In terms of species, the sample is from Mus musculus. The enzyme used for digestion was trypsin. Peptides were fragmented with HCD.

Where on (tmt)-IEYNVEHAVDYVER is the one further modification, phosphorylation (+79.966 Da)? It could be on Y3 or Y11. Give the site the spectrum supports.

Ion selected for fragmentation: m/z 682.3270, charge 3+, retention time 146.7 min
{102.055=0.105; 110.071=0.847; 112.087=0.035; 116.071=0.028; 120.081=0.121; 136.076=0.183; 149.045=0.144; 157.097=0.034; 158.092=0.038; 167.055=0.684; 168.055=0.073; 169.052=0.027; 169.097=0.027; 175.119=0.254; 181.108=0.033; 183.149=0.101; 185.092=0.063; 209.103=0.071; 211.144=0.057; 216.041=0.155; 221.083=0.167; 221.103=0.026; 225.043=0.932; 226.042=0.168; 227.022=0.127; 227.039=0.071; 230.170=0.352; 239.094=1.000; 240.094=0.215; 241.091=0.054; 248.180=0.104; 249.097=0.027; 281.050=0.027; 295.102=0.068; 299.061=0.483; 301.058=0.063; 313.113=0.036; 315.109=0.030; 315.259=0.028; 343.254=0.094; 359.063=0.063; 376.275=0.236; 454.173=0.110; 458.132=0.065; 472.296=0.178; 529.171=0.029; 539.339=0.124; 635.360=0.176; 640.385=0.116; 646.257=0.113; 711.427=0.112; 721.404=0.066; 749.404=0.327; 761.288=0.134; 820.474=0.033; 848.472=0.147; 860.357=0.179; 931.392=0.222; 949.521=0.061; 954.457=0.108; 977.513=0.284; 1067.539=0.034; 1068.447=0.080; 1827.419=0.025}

The site that agrees with b4 at 749.404, y7 at 931.392 and b6 at 977.513 is Y11 and not Y3. The position is Y11, as in (tmt)-IEYNVEHAVDY(ph)VER.

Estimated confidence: high, 99%
Peak assignments: 102.055 is immonium E; 110.071 is immonium H; 112.087 is immonium R-NH3; 136.076 is immonium Y; 158.092 is y1-NH3; 175.119 is y1; 216.041 is immonium Y(ph); 230.170 is tag ion; 315.259 is a1; 343.254 is b1; 458.132 is VDY(ph) internal; 472.296 is b2; 529.171 is AVDY(ph) internal; 635.360 is b3; 646.257 is y4; 721.404 is a4; 749.404 is b4; 761.288 is y5; 820.474 is a5; 848.472 is b5; 860.357 is y6; 931.392 is y7; 949.521 is a6; 977.513 is b6; 1068.447 is y8